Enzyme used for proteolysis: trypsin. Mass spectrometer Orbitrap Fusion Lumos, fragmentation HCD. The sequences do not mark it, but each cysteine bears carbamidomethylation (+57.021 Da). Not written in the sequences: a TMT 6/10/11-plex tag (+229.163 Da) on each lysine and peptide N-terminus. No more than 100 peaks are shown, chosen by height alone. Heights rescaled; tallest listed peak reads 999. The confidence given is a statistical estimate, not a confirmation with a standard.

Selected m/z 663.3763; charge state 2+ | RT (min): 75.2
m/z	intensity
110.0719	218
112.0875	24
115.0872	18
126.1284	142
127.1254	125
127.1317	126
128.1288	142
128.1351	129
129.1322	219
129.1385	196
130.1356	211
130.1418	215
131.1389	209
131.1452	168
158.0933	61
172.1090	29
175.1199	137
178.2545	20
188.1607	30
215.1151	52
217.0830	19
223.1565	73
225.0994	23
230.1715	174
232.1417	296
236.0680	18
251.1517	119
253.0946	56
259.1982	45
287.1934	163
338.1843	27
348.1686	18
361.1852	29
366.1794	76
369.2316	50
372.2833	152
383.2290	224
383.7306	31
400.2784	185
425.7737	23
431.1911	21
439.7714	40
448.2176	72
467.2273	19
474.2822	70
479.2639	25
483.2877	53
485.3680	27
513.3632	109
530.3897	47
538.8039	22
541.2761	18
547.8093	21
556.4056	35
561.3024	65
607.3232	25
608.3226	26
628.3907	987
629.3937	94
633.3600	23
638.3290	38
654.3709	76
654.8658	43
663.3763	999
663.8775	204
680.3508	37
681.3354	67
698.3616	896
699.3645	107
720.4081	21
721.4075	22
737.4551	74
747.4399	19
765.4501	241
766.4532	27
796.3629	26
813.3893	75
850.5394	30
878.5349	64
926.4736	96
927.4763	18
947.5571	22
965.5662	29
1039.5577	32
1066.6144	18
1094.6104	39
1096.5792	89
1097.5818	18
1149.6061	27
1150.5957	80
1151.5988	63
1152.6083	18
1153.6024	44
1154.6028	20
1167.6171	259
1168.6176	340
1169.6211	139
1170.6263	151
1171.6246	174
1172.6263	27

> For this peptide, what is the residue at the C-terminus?
That is arginine (R).

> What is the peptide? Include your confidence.
GILDHLSEGR, 99%

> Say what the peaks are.
110.0719 [immonium H], 112.0875 [immonium R-NH3], 126.1284 [reporter ion], 127.1254 [reporter ion], 127.1317 [reporter ion], 128.1288 [reporter ion], 128.1351 [reporter ion], 129.1322 [reporter ion], 129.1385 [reporter ion], 130.1356 [reporter ion], 130.1418 [reporter ion], 131.1389 [reporter ion], 131.1452 [reporter ion], 158.0933 [y1-NH3], 175.1199 [y1], 215.1151 [y2-NH3], 217.0830 [SE internal], 223.1565 [HL-CO internal], 225.0994 [DH-CO internal], 230.1715 [whole tag], 232.1417 [y2], 251.1517 [HL internal], 253.0946 [DH internal], 259.1982 [a1], 287.1934 [b1], 338.1843 [HLS internal], 361.1852 [y3], 366.1794 [LDH internal], 372.2833 [a2], 383.2290 [b5²⁺], 383.7306 [b5²⁺ M+1], 400.2784 [b2], 431.1911 [y4-NH3], 439.7714 [b6²⁺], 448.2176 [y4], 467.2273 [HLSE internal], 474.2822 [b7-H2O²⁺], 479.2639 [ILDH internal], 483.2877 [b7²⁺], 485.3680 [a3], 513.3632 [b3], 538.8039 [b8-H2O²⁺], 547.8093 [b8²⁺], 561.3024 [y5], 628.3907 [b4], 629.3937 [b4 M+1], 654.3709 [precursor-H2O²⁺], 663.3763 [precursor²⁺], 663.8775 [precursor²⁺ M+1], 680.3508 [y6-H2O], 681.3354 [y6-NH3], 698.3616 [y6], 699.3645 [y6 M+1], 737.4551 [a5], 747.4399 [b5-H2O], 765.4501 [b5], 766.4532 [b5 M+1], 796.3629 [y7-NH3], 813.3893 [y7], 850.5394 [a6], 878.5349 [b6], 926.4736 [y8], 927.4763 [y8 M+1], 947.5571 [b7-H2O], 965.5662 [b7], 1039.5577 [y9], 1066.6144 [a8], 1094.6104 [b8]

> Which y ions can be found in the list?
y1, y2, y3, y4, y5, y6, y7, y8 and y9.

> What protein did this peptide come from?
Aspartokinase (Dhaf_3659, B8FQY9), residues 125 to 134.

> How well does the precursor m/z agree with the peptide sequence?
A theoretical m/z of 663.3724 puts the error at +5.9 ppm.